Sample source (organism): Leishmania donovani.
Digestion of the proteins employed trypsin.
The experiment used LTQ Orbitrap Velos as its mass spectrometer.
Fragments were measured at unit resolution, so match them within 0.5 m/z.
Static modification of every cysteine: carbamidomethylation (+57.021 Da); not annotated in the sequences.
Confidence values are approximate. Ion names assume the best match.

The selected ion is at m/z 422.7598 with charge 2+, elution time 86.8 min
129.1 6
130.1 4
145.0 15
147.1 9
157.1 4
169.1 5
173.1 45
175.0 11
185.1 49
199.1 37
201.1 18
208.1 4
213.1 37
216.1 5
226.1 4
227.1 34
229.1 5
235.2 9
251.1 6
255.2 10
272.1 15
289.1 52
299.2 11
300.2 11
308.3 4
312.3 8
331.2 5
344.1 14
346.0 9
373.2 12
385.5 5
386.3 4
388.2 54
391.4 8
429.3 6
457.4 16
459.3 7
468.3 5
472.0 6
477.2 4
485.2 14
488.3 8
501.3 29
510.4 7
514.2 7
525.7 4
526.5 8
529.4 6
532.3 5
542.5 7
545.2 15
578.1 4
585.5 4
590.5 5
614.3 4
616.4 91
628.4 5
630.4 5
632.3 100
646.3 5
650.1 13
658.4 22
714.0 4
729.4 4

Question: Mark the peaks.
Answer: y_1 +R at 175.0, y_3 +GV at 331.2, y_4 +G at 388.2, y_5 +I at 501.3, y_5++ at 251.1, y_6 +M at 632.3, b_2 +LV at 213.1, b_3 +M at 344.1, b_4 +I at 457.4, b_5 +G at 514.2, y_1-H2O at 157.1, y_6-H2O at 614.3, a_2 at 185.1

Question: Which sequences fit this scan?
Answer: {"LVMIGGVR": "98%"}